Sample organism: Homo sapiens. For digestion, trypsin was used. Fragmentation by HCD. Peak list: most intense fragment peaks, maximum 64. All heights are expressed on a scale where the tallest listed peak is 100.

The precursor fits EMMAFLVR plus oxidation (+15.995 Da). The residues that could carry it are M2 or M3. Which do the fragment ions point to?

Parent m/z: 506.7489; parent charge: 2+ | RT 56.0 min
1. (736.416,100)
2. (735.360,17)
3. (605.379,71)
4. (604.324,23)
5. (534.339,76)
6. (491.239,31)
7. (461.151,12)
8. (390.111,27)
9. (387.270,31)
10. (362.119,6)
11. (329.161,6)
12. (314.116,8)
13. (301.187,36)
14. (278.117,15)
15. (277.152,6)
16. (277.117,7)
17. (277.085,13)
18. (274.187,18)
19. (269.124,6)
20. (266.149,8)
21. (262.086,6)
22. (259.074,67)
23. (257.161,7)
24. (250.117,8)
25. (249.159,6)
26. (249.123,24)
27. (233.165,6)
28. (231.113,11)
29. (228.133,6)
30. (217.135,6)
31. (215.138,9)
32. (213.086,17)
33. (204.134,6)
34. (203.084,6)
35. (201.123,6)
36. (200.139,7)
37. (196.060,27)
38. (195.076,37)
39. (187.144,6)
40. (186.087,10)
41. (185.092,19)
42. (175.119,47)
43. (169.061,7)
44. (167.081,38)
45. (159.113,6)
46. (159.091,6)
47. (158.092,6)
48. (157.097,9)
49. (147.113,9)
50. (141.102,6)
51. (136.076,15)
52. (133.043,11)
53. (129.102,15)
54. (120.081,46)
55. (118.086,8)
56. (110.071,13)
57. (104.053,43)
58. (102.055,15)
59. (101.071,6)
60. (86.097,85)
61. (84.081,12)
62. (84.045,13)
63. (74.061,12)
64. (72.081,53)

EM[Oxidation]MAFLVR, with M2 as the site. The evidence from b_2 at 277.085 and y_6 at 736.416 fits M2 and not M3.

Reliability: very high
Fragment ions:
m/z 736.416: y_6
m/z 86.097: immonium L/I
m/z 534.339: y_4
m/z 605.379: y_5
m/z 259.074: b_2-H2O
m/z 72.081: immonium V
m/z 175.119: y_1
m/z 120.081: immonium F
m/z 104.053: immonium M
m/z 387.270: y_3
m/z 390.111: b_3-H2O
m/z 274.187: y_2
m/z 213.086: b_2-CH4SO
m/z 102.055: a_1
m/z 277.085: b_2
m/z 84.045: immonium E-H2O
m/z 461.151: b_4-H2O
m/z 257.161: y_2-NH3
m/z 158.092: y_1-NH3
m/z 203.084: internal MA